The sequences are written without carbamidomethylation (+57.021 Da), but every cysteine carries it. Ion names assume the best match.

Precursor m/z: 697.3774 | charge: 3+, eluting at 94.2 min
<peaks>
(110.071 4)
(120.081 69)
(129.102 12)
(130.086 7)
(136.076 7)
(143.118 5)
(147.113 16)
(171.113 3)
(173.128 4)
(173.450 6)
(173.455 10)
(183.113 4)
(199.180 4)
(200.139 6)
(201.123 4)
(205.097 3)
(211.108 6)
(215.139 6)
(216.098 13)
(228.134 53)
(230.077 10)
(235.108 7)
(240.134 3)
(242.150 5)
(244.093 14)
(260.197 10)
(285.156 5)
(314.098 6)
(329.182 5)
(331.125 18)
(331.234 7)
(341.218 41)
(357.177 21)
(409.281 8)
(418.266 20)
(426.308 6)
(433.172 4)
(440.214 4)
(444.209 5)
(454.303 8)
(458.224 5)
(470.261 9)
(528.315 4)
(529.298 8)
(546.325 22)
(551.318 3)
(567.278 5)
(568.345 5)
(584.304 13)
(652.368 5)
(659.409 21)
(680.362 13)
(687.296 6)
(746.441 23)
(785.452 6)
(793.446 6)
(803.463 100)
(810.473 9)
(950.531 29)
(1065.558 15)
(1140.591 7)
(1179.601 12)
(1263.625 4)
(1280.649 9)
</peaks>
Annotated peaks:
m/z 120.081: imm. F
m/z 129.102: y1-H2O+
m/z 130.086: y1-NH3+
m/z 147.113: y1+
m/z 200.139: a2+
m/z 201.123: y4-NH3++
m/z 205.097: internal-FG
m/z 211.108: b2-NH3+
m/z 215.139: internal-IT
m/z 216.098: internal-TN
m/z 228.134: b2+
m/z 230.077: internal-ND
m/z 242.150: internal-IQ
m/z 244.093: internal-NE
m/z 260.197: y2+
m/z 329.182: internal-ITN
m/z 331.125: internal-TND
m/z 331.234: y3+
m/z 341.218: b3+
m/z 357.177: internal-INE
m/z 418.266: y4+
m/z 426.308: a4+
m/z 444.209: internal-ITND
m/z 454.303: b4+
m/z 458.224: internal-NEIT
m/z 470.261: internal-LINE
m/z 528.315: y5-H2O+
m/z 529.298: y5-NH3+
m/z 546.325: y5+
m/z 551.318: b5-NH3+
m/z 568.345: b5+
m/z 659.409: y6+
m/z 680.362: b6-NH3+
m/z 746.441: y7+
m/z 785.452: y8-H2O+
m/z 793.446: b7-NH3+
m/z 803.463: y8+
m/z 810.473: b7+
m/z 950.531: y9+
m/z 1065.558: y10+
m/z 1140.591: b10+
m/z 1179.601: y11+
m/z 1263.625: y12-NH3+
m/z 1280.649: y12+
First choice: INLINEITNDFGSIQSALK, 0.99
Modifications: none | Molecular formula: C92H152N24O31 | Bond coverage: 16 of 18

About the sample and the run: The study covers Sulfurospirillum multivorans and Sulfurospirillum cavolei NBRC 109482. Sample conditions: material: cells; extract: crude extract, short SDS gel cleanup. The proteins had been digested by trypsin. MS2 spectra: HCD, acquired on Orbitrap Fusion.